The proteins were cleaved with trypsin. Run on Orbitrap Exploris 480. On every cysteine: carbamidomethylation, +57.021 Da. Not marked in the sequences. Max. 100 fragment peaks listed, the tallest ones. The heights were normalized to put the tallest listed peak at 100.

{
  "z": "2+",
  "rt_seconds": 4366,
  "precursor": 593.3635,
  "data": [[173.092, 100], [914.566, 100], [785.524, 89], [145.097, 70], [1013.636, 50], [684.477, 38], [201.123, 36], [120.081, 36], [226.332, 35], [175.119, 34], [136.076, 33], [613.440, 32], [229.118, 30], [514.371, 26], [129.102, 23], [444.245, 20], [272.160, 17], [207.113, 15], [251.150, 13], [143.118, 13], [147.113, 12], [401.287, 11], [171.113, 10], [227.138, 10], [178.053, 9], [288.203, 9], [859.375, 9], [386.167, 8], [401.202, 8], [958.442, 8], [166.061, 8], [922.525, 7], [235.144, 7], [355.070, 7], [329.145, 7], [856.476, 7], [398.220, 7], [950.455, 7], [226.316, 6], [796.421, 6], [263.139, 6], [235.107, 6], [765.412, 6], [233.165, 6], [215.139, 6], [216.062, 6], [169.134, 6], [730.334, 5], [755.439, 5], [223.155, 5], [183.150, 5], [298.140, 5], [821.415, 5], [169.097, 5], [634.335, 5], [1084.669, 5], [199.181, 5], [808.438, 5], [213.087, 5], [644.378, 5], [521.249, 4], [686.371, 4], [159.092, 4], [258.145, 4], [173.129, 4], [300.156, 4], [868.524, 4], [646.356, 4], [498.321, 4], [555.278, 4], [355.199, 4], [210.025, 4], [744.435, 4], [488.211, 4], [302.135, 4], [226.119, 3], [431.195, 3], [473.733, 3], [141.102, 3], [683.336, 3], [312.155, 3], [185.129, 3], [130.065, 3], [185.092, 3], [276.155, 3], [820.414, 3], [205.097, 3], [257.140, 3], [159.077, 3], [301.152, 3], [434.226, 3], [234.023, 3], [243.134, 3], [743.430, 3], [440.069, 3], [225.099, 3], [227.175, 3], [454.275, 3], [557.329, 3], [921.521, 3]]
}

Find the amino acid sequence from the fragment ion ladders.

Taking the precursor at m/z 593.3635 with its charge of 2+, we get a neutral mass of 1184.712 Da.

y ladder, starting at 19.018 for water plus a proton, read from the C-terminus:
y1 175.119: +156.101 = R
y2 288.203: +113.084 = L/I
y3 401.287: +113.084 = L/I
y4 514.371: +113.084 = L/I
y5 613.440: +99.069 = V
y6 684.477: +71.037 = A
y7 785.524: +101.047 = T
y8 914.566: +129.042 = E
y9 1013.636: +99.070 = V
y10 1084.669: +71.033 = A
Between the last y ion and the whole peptide (MH+): 101.05 = T

b series from the N-terminal end, starting value H+ (1.007):
b2 173.092: +172.085 = a gap that fits A + T (order open)
b3 272.160: +99.068 = V
b4 401.202: +129.042 = E

Peptide: TAVETAVLLLR | calculated mass: 1184.713 Da. Note that the steps do not separate L from I.

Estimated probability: 0.99
Assigned peaks: 143.118 (int(AV-CO)), 145.097 (a2), 171.113 (int(AV)), 173.092 (b2), 175.119 (y1), 199.181 (int(LL-CO)), 201.123 (int(VE-CO)), 227.175 (int(LL)), 229.118 (int(VE)), 272.160 (b3), 288.203 (y2), 300.156 (int(AVE)), 302.135 (int(ETA)), 401.202 (b4), 401.287 (y3), 514.371 (y4), 555.278 (b6-H2O), 613.440 (y5), 684.477 (y6), 785.524 (y7), 914.566 (y8), 1013.636 (y9), 1084.669 (y10)